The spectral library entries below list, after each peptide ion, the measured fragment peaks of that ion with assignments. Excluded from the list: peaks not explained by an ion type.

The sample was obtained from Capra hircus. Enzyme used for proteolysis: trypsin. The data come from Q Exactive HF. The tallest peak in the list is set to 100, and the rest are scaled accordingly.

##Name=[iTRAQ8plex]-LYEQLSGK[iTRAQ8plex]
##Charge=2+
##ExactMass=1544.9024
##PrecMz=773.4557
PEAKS
101.071 7 immonium Q
136.076 17 immonium Y
305.210 69 whole tag
390.301 24 a1
418.294 100 b1
451.319 27 y1
508.337 37 y2
553.363 11 a2
581.357 26 b2
595.371 36 y3
682.402 10 a3
708.453 31 y4
710.398 34 b3
810.458 11 a4
819.485 14 y5-NH3
836.510 14 y5
838.456 39 b4
951.542 19 b5
965.554 14 y6
1128.622 31 y7
//
Certainty: 0.99

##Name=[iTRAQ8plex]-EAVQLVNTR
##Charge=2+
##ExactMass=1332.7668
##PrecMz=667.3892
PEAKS
101.071 24 immonium Q
102.055 15 immonium E
112.087 20 immonium R-NH3
158.093 30 y1-NH3
175.119 100 y1
259.140 18 y2-NH3
276.167 18 y2
299.171 19 AVQ internal
341.218 15 VQL internal
373.184 30 y3-NH3
390.212 14 y3
406.260 13 a1
434.252 81 b1
489.278 19 y4
505.291 61 b2
602.367 27 y5
604.359 38 b3
713.394 14 y6-NH3
730.420 37 y6
732.413 60 b4
829.492 25 y7
845.497 26 b5
900.523 89 y8
//
Certainty: 0.99

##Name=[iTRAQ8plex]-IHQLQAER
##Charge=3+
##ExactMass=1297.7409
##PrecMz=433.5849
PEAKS
101.071 22 immonium Q
110.071 100 immonium H
112.087 3 immonium R-NH3
158.093 4 y1-NH3
175.119 22 y1
242.151 4 QL internal
266.126 5 HQ internal
278.180 5 b2^2
342.210 8 b3^2
358.171 3 y3-NH3
375.199 4 y3
390.298 7 a1
418.293 37 b1
486.231 4 y4-NH3
503.259 9 y4
527.357 4 a2
555.352 7 b2
616.342 18 y5
727.373 6 y6-NH3
744.400 10 y6
//
Certainty: 0.99

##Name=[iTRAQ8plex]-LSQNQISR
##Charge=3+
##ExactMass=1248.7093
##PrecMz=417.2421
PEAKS
101.071 64 immonium Q
112.087 16 immonium R-NH3
158.092 29 y1-NH3
175.119 65 y1
243.142 10 y4-H2O^2
245.124 31 y2-NH3
262.151 100 y2
305.210 61 whole tag
375.236 60 y3
390.298 18 a1
486.268 29 y4-NH3
487.314 44 b2-H2O
503.293 47 y4
505.324 25 b2
600.311 24 y5-NH3
617.337 66 y5
633.383 15 b3
728.368 23 y6-NH3
815.404 15 y7-NH3
832.423 10 y7
//
Certainty: 0.99

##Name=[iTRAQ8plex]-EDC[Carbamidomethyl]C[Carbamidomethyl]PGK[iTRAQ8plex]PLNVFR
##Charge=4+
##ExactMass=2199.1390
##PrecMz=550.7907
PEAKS
102.055 10 immonium E
133.043 100 immonium C(cam)
158.092 8 y1-NH3
175.119 29 y1
305.161 9 y2-NH3
322.186 8 y2
325.187 22 PLN internal
373.222 6 y6^2
424.256 10 PLNV internal
434.250 60 b1
531.269 8 b2-H2O
535.297 14 y4
587.378 17 PGK[iTRAQ8plex] internal
617.878 6 y8^2
648.383 15 y5
666.405 41 y9^2
681.315 12 a3
709.307 22 b3
728.403 6 y6-NH3
745.435 86 y6
841.347 7 a4
869.346 6 b4
//
Certainty: 0.99